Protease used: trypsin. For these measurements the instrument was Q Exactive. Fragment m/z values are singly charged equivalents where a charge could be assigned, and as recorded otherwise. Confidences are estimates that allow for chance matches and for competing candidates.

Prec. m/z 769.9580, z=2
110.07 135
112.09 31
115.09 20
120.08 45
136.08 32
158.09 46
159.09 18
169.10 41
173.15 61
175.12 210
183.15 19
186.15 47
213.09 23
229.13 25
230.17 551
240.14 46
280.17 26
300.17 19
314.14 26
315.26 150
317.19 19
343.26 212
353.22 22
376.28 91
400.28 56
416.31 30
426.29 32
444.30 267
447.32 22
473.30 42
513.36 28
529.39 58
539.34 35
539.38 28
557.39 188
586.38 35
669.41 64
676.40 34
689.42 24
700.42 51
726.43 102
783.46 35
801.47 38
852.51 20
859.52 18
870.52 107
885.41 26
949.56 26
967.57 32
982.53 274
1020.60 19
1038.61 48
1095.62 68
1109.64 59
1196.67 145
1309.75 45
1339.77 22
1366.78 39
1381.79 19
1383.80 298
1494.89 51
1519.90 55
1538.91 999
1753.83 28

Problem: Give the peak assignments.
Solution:
112.09 immonium R-NH3
158.09 y1-NH3+
175.12 y1+
229.13 y2-NH3+
230.17 intact tag
240.14 int(PAA)
300.17 y3-NH3+
314.14 int(PDT)
315.26 a1+
317.19 y3+
343.26 b1+
353.22 int(PAAL)
416.31 a2+
426.29 b2-H2O+
444.30 b2+
529.39 a3+
539.38 b3-H2O+
557.39 b3+
669.41 y7+
852.51 b6-H2O+
870.52 b6+
949.56 b7-H2O+
967.57 b7+
982.53 y10+
1020.60 b8-H2O+
1038.61 b8+
1095.62 y11+
1109.64 b9+
1196.67 y12+
1538.91 precursor+

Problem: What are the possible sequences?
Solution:
1. (+229.16)-LTLPDTPAALAAR, 0.99

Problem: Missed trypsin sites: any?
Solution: Zero missed sites.

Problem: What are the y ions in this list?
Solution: y1, y3, y7, y10, y11 and y12.